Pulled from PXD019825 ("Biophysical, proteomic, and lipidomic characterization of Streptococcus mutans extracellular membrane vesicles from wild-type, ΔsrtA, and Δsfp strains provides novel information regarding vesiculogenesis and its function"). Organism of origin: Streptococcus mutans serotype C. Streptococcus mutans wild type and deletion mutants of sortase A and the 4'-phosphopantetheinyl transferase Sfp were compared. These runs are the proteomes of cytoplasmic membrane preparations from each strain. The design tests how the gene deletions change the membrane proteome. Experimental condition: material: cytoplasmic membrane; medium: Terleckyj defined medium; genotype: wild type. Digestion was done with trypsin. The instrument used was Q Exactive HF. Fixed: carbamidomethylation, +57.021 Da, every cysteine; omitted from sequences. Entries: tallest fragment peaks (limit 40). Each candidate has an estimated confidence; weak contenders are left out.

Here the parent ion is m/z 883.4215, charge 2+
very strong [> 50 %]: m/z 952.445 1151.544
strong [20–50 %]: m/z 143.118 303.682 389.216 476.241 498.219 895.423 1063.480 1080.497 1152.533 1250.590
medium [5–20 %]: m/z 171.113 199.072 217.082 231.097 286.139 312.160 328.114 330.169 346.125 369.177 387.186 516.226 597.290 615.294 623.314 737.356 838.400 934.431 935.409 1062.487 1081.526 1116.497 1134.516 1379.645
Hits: {"GLDTEVAQGGTNFSGGQK": 0.99}
Mods: none; Backbone bonds with an ion: 13 of 17; Protein: ABC transporter ATP-binding protein (IGS65_003585, A0AAX1K4C0); Taxon: Streptococcus mutans; Precursor neutral mass: 1764.828 Da; Order not fixed by the main ion series: G1-L2, G15-K18
Ions assigned:
143.118	a2
171.113	b2
199.072	DT-H2O internal
217.082	DT internal
231.097	TE internal
286.139	b3
328.114	DTE-H2O internal
346.125	DTE internal
369.177	b4-H2O
387.186	b4
389.216	y4
476.241	y5
498.219	b5-H2O
516.226	b5
597.290	b6-H2O
615.294	b6
623.314	y6
737.356	y7
838.400	y8
895.423	y9
934.431	y10-H2O
935.409	y10-NH3
952.445	y10
1062.487	y11-H2O
1063.480	y11-NH3
1080.497	y11
1134.516	y12-NH3
1151.544	y12
1250.590	y13
1379.645	y14